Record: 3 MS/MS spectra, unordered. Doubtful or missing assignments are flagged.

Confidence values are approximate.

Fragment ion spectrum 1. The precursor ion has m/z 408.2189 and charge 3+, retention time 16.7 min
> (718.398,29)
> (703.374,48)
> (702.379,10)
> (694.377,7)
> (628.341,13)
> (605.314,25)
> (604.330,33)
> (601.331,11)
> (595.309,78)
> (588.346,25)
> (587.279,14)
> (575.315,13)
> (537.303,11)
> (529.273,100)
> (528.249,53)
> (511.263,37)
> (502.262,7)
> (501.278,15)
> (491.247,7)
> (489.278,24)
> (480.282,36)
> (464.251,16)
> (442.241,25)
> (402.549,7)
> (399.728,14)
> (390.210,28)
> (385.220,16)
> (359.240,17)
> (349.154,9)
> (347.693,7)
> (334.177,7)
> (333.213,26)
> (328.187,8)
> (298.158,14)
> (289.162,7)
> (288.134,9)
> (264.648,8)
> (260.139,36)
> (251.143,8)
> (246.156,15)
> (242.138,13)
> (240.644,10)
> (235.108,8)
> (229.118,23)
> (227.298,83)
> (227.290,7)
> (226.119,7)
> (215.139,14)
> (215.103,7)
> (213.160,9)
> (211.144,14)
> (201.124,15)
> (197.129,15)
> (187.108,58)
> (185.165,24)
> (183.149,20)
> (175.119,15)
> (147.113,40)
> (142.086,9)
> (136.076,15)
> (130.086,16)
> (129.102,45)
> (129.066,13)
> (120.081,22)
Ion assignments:
- y1, 147.11
- y2, 333.21
- y3, 480.28
- y3(2+), 240.64
- y4, 595.31
- y4(2+), 298.16
- y5, 694.38
- y5(2+), 347.69
- b3, 385.22
- b4, 442.24
- b5, 529.27
- b6, 628.34
- y1-H2O, 129.10
- y1-NH3, 130.09
- b5-H2O, 511.26
- a5, 501.28
- imm. F, 120.08
First choice: RLDGSVDFK[Carboxymethyl]K (likely, 75%)
Measured neutral mass: 1221.635 Da

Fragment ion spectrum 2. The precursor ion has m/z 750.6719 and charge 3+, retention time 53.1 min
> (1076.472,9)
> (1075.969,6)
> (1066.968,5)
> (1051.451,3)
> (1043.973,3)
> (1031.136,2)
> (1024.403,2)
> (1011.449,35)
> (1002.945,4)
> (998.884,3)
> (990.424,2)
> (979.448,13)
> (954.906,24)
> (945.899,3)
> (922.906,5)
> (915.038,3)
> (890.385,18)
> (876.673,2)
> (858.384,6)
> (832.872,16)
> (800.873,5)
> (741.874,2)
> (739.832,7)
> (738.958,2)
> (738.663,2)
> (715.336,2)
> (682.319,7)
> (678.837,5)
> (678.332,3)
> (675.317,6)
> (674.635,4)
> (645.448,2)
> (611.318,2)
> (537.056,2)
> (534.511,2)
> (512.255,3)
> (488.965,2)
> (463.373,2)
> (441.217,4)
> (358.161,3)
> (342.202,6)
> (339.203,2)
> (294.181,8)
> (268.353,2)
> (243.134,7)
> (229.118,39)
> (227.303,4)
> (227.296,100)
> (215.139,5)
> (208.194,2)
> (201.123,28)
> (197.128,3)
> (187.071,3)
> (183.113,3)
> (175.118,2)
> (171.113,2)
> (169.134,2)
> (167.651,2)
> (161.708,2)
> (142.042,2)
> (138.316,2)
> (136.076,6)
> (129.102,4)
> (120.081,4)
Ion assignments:
- y2, 294.18
- y3, 441.22
- y4, 512.26
- y5, 675.32
- y12(2+), 682.32
- y13(2+), 739.83
- y14(2+), 832.87
- y15(2+), 890.39
- y16(2+), 954.91
- y17(2+), 1011.45
- y17(3+), 674.64
- y18(2+), 1075.97
- b2, 229.12
- b3, 342.20
- y1-H2O, 129.10
- y5-CH4SO, 611.32
- y14-CH4SO(2+), 800.87
- y15-CH4SO(2+), 858.38
- y16-CH4SO(2+), 922.91
- y16-H2O(2+), 945.90
- y17-CH4SO(2+), 979.45
- y18-CH4SO(2+), 1043.97
- y18-H2O(2+), 1066.97
- a2, 201.12
- int(AD), 187.07
- int(EL-CO), 215.14
- int(EL), 243.13
- int(LED), 358.16
- imm. F, 120.08
- imm. Y, 136.08
- y18(2+) iso1, 1076.47
First choice: VELEDWN[Deamidated]GRTSTADYAM[Oxidation]FK (near certain, 98%)
Chemical formula: C98H144N24O35S | Precursor mass error: -0.4 ppm | Matched intensity: 62% | Measured neutral mass: 2248.994 Da | Order not shown by the fragments: G8-D14, F18-K19

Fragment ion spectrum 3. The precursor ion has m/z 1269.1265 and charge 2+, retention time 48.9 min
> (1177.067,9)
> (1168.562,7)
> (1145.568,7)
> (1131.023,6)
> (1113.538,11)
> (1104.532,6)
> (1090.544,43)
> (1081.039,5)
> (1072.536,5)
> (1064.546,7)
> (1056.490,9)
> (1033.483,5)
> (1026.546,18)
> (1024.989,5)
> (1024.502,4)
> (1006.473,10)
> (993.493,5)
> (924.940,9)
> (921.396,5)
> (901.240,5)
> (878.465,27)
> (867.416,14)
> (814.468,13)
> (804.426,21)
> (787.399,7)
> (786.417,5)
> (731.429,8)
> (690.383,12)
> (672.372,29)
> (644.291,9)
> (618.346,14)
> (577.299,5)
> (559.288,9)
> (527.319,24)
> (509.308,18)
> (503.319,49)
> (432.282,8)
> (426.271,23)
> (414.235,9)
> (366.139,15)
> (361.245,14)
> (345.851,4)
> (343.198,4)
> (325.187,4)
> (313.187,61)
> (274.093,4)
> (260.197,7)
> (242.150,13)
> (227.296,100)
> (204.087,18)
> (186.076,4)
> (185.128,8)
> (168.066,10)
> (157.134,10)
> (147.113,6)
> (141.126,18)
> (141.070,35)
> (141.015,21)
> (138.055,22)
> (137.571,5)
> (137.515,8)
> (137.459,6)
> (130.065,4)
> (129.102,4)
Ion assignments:
- y1, 147.11
- y2, 260.20
- y3, 361.25
- y4, 432.28
- y5, 503.32
- y6, 618.35
- y7, 731.43
- y8, 878.47
- y9, 993.49
- y10, 1090.54
- y16(2+), 867.42
- y19(2+), 1056.49
- y21(2+), 1177.07
- b2, 185.13
- b3, 313.19
- b4, 426.27
- b5, 527.32
- b6, 690.38
- b7, 804.43
- y1-H2O, 129.10
- y8-CH4SO, 814.47
- y10-CH4SO, 1026.55
- y10-H2O, 1072.54
- y19-CH4SO(2+), 1024.50
- y20-NH3(2+), 1104.53
- y21-NH3(2+), 1168.56
- b5-H2O, 509.31
- b6-H2O, 672.37
- b7-H2O, 786.42
- b7-NH3, 787.40
- b21-NH3(2+), 1131.02
- a2, 157.13
- int(IQ), 242.15
- int(QLT-H2O), 325.19
- int(QLT), 343.20
- int(PDESSK), 644.29
First choice: AIQLTYNPDESSKPN[Deamidated]M[Oxidation]IDAATLK (near certain, 99%)
Chemical formula: C109H177N27O40S | Precursor mass error: +0.7 ppm | Matched intensity: 59% | Measured neutral mass: 2536.238 Da | Order not shown by the fragments: A1-I2, P8-K13

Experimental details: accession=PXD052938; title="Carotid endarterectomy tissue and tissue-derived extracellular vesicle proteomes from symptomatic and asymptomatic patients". The sample analysed here came from Homo sapiens. Carotid endarterectomy specimens from symptomatic and asymptomatic patients were dissected into the maximally diseased plaque zone and adjacent marginal zones. Extracellular vesicles were isolated from each region and profiled by label-free proteomics alongside a subset of intact tissues. The aim is to see how the plaque vesicle proteome differs by symptom status and tissue region. Digestion of the proteins employed trypsin. MS instrument: Orbitrap Exploris 480 | fragmentation: HCD.